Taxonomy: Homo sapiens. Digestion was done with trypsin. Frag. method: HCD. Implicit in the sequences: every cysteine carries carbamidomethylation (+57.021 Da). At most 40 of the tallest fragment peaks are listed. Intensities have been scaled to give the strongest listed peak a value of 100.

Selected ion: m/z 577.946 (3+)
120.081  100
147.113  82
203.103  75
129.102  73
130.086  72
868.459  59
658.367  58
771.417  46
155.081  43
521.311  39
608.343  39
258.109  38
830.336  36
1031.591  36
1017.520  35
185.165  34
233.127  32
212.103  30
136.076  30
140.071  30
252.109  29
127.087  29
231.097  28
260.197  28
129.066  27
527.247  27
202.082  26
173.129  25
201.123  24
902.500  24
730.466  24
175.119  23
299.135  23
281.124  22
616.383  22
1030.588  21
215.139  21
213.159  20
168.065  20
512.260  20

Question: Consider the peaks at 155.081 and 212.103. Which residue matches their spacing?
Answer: gap=57.022; residue=glycine (G); residue mass=57.021

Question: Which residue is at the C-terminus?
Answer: Lysine, symbol K.

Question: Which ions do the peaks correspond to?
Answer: 147.11 = y1, 260.20 = y2, 521.31 = y4, 658.37 = y5, 902.50 = y7, 1017.52 = y8, 155.08 = b2, 212.10 = b3, 299.14 = b4, 527.25 = b6, 830.34 = b9, 129.10 = y1-H2O, 130.09 = y1-NH3, 281.12 = b4-H2O, 127.09 = a2, 173.13 = internal SL-CO, 201.12 = internal SL, 202.08 = internal GGS, 252.11 = internal HN, 512.26 = internal LHNF, 120.08 = imm(F)

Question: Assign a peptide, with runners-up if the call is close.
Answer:
- PGGSLDGMDMLHNFLK (99%)

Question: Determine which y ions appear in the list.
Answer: y1, y2, y4, y5, y7 and y8.

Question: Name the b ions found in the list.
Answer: b2, b3, b4, b6 and b9.

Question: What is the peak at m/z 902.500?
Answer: That's y7 at m/z 902.500, in other words the last 7 residues (MLHNFLK), charge 1+.

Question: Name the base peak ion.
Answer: The signal at m/z 120.081 is annotated imm(F): the immonium ion of phenylalanine.